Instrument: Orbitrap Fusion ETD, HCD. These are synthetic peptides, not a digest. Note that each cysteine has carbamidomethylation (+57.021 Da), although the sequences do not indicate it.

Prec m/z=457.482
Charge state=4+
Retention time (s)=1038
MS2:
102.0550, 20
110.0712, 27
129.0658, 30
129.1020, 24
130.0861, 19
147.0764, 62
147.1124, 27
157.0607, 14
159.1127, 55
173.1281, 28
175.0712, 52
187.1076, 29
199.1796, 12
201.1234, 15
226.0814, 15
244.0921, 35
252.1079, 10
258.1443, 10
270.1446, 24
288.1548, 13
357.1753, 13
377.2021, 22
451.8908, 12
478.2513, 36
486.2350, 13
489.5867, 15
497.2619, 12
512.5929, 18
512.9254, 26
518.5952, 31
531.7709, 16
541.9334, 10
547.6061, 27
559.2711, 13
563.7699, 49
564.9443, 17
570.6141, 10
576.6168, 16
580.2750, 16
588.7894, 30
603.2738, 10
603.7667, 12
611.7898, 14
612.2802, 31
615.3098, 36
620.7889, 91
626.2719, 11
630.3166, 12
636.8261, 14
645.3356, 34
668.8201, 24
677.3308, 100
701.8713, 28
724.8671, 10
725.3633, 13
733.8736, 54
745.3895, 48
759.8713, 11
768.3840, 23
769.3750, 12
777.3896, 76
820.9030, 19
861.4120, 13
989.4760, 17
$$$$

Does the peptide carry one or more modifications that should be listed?
Yes, this peptide carries oxidation on M10.

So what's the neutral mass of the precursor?
Using (m/z − 1.00728) × 4, the mass is 1825.899 Da.

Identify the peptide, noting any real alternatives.
1. VSSSLINHQM[Oxidation]VHTTEK, probability 0.99

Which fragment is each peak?
mz,ion
102.0550,imm. E
110.0712,imm. H
129.1020,y1-H2O
130.0861,y1-NH3
147.0764,int. SS-CO
147.1124,y1
157.0607,int. SS-H2O
159.1127,a2
173.1281,int. SL-CO
175.0712,int. SS
187.1076,b2
201.1234,int. SL
252.1079,int. NH
258.1443,y2-H2O
270.1446,int. SSL-H2O
288.1548,int. SSL
377.2021,y3
451.8908,y11^3
478.2513,y4
486.2350,y8-H2O^2
489.5867,y12^3
518.5952,y13^3
531.7709,y9-CH4SO^2
547.6061,y14^3
563.7699,y9^2
576.6168,y15^3
588.7894,y10-CH4SO^2
611.7898,y10-H2O^2
612.2802,y10-NH3^2
615.3098,y5
620.7889,y10^2
645.3356,y11-CH4SO^2
668.8201,y11-NH3^2
677.3308,y11^2
701.8713,y12-CH4SO^2
724.8671,y12-H2O^2
725.3633,y12-NH3^2
733.8736,y12^2
745.3895,y13-CH4SO^2
768.3840,y13-H2O^2
777.3896,y13^2
820.9030,y14^2
861.4120,y7
989.4760,y8

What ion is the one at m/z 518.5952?
m/z 518.5952 is labelled y13^3, which refers to the last 13 residues (SLINHQMVHTTEK), charge 3+.

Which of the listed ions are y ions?
y1, y3, y4, y5, y7, y8, y9, y10, y11, y12, y13, y14 and y15.

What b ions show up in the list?
b2.

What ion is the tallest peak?
What appears at m/z 677.3308 is y11^2, namely the last 11 residues (INHQMVHTTEK), charge 2+.